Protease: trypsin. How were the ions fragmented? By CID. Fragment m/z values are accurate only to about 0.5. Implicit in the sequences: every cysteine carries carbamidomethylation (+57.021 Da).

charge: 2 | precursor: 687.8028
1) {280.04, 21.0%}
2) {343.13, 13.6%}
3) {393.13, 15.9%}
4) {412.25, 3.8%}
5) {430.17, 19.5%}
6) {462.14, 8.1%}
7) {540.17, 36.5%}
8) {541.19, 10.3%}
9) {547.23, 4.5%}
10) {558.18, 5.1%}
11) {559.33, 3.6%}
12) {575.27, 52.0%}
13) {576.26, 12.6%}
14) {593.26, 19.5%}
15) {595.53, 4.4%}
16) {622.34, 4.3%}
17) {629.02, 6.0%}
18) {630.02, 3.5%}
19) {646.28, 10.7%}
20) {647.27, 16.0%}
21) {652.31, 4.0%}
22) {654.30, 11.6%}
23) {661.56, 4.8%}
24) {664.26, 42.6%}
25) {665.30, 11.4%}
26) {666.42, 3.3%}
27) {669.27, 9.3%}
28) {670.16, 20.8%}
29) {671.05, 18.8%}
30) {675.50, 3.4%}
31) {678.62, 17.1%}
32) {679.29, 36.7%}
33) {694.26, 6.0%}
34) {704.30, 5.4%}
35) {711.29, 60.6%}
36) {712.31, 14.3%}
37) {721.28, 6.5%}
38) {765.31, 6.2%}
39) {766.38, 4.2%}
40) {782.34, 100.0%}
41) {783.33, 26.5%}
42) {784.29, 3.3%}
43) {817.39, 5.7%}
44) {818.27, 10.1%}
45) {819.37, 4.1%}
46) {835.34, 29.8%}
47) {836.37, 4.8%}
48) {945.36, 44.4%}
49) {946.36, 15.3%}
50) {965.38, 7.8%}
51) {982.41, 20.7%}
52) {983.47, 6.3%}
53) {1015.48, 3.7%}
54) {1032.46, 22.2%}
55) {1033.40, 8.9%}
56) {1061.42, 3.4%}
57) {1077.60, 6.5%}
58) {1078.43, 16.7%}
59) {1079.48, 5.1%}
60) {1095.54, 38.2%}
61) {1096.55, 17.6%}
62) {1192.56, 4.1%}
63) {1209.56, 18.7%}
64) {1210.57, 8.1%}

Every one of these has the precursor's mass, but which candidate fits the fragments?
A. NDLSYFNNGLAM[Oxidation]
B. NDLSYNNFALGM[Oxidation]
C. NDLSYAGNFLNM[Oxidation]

Answer: C
Totals of matched b and y ions: 7 for A, 7 for B and 17 for C.

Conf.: confident
Interpreted peaks: 280.04 -> y2 | 393.13 -> y3 | 540.17 -> y4 | 654.30 -> y5 | 711.29 -> y6 | 782.34 -> y7 | 945.36 -> y8 | 1032.46 -> y9 | 343.13 -> b3 | 430.17 -> b4 | 593.26 -> b5 | 664.26 -> b6 | 721.28 -> b7 | 835.34 -> b8 | 982.41 -> b9 | 1095.54 -> b10 | 1209.56 -> b11 | 694.26 -> y6-NH3 | 765.31 -> y7-NH3 | 1015.48 -> y9-NH3 | 412.25 -> b4-H2O | 575.27 -> b5-H2O | 646.28 -> b6-H2O | 647.27 -> b6-NH3 | 704.30 -> b7-NH3 | 817.39 -> b8-H2O | 818.27 -> b8-NH3 | 965.38 -> b9-NH3 | 1077.60 -> b10-H2O | 1078.43 -> b10-NH3 | 1192.56 -> b11-NH3 | 678.62 -> p-H2O++ | 541.19 -> y4 iso1 | 665.30 -> b6 iso1 | 712.31 -> y6 iso1 | 783.33 -> y7 iso1 | 819.37 -> b8-NH3 iso1 | 836.37 -> b8 iso1 | 946.36 -> y8 iso1 | 983.47 -> b9 iso1 | 1033.40 -> y9 iso1 | 1079.48 -> b10-NH3 iso1 | 1096.55 -> b10 iso1 | 1210.57 -> b11 iso1